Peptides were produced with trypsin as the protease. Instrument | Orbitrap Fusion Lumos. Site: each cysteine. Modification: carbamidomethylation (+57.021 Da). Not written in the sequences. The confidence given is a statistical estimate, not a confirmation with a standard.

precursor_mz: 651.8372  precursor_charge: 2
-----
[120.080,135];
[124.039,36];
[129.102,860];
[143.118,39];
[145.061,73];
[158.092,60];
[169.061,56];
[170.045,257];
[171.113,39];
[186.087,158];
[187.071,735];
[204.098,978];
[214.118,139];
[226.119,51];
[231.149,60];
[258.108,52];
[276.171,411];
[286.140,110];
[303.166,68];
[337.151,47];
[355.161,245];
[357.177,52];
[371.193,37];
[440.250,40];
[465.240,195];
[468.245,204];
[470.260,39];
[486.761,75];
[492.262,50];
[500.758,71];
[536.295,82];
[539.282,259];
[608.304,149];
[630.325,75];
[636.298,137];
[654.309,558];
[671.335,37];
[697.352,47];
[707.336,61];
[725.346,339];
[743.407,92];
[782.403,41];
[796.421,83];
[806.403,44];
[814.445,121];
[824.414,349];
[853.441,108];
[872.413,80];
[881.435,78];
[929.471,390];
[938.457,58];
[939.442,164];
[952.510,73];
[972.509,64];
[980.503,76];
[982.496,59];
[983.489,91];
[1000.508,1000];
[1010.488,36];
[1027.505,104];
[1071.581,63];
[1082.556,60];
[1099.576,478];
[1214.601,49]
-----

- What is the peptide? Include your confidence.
  - FKPGAELADAVNA [0.99]

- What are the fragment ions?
  120.080 F immonium | 143.118 int AV-CO | 171.113 int AV | 186.087 y2-H2O | 187.071 y2-NH3 | 204.098 y2 | 214.118 int VN | 226.119 int PGA | 258.108 int GAE | 276.171 b2 | 286.140 y3-NH3 | 303.166 y3 | 355.161 int PGAE | 357.177 y4-NH3 | 371.193 int GAEL | 465.240 b9 2+ | 468.245 int PGAEL | 500.758 b10 2+ | 539.282 int PGAELA | 630.325 b6 | 743.407 b7 | 814.445 b8 | 929.471 b9 | 972.509 a10 | 982.496 b10-H2O | 983.489 b10-NH3 | 1000.508 b10 | 1027.505 y11 | 1071.581 a11 | 1082.556 b11-NH3 | 1099.576 b11

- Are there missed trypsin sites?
  No missed cleavages.

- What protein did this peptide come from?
  DNA-binding protein HU (CLI71_08670, A0A0H5B3P9), residues 79 to 91; the same sequence is also encoded elsewhere (other genes: 1).